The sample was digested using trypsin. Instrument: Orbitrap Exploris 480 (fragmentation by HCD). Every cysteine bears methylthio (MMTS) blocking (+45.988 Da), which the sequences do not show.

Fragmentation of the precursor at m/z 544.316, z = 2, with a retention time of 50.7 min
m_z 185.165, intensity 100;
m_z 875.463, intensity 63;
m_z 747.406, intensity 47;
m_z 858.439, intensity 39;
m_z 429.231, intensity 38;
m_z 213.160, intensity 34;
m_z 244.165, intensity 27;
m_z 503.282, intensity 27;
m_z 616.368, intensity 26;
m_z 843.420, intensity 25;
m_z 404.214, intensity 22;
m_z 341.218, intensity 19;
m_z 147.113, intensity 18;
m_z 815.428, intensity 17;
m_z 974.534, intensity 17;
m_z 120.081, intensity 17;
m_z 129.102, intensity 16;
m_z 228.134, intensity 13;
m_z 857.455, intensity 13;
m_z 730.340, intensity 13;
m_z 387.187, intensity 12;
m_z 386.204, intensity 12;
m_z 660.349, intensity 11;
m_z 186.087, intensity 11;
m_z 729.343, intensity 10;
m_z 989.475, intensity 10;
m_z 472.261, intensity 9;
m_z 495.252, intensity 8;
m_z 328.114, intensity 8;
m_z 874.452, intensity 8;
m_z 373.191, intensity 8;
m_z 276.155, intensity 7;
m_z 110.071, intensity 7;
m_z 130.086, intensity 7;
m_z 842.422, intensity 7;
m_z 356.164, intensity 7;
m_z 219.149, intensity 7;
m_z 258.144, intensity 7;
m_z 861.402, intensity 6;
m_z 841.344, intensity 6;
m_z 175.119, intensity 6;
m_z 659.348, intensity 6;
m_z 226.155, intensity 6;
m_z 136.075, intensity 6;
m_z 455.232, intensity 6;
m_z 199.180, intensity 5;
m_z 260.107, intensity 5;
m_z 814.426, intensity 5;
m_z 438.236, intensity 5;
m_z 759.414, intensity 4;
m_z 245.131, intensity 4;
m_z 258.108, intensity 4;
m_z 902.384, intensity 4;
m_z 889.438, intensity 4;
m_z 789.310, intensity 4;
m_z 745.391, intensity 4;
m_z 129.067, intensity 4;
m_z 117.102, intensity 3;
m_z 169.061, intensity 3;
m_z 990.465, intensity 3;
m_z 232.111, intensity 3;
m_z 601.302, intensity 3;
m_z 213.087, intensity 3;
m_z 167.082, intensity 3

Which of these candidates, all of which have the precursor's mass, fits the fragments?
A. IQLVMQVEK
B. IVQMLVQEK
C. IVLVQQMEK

Select B (IVQMLVQEK). The number of matched b and y ions is 4 for A, 12 for B and 6 for C.

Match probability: 99%
Explained peaks: {"129.102": "y1-H2O", "130.086": "y1-NH3", "147.113": "y1", "185.165": "a2", "213.160": "b2", "228.134": "int. VQ", "232.111": "int. QM-CO", "245.131": "int. ML", "258.108": "int. QE", "258.144": "y2-H2O", "260.107": "int. QM", "276.155": "y2", "341.218": "b3", "373.191": "int. QML", "386.204": "y3-H2O", "387.187": "y3-NH3", "404.214": "y3", "429.231": "y7-H2O++", "438.236": "y7++", "455.232": "b4-NH3", "472.261": "b4", "503.282": "y4", "616.368": "y5", "747.406": "y6", "857.455": "y7-H2O", "858.439": "y7-NH3", "875.463": "y7", "974.534": "y8"}